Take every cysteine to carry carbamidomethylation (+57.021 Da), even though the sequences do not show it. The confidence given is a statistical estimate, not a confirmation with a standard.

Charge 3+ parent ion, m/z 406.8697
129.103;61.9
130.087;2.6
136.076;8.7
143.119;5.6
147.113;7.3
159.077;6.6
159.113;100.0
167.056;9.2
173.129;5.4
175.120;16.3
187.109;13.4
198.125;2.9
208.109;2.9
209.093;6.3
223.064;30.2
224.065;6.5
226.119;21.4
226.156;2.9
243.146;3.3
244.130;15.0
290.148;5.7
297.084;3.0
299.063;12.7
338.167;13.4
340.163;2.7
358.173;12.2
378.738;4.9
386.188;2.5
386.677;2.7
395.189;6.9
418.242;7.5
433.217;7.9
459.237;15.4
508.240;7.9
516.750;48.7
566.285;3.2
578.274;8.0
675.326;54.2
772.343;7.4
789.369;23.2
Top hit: SVDKNPCKDR
Certainty: near certain, 99%
Modifications: only the fixed ones
Calculated mass: 1217.5823 Da
Mass error: +4.1 ppm
Neutral mass: 1217.587 Da
Order not fixed by the main ion series: none
Fragment matches: 159.113: a2 | 175.120: y1 | 187.109: b2 | 243.146: internal-KN | 244.130: internal-DK | 290.148: y2 | 338.167: y5²⁺ | 358.173: internal-DKN | 386.188: internal-PCK | 386.677: y6-NH3²⁺ | 395.189: y6²⁺ | 418.242: y3 | 459.237: y7²⁺ | 508.240: y8-NH3²⁺ | 516.750: y8²⁺ | 566.285: y9²⁺ | 578.274: y4 | 675.326: y5 | 772.343: y6-NH3 | 789.369: y6

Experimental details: Sample: Homo sapiens. The sample: strain: A375 melanoma cell line; material: cells; extract: streptavidin enrichment of biotinylated proteins. Protease used: trypsin. MS/MS on Q Exactive, fragmentation by HCD.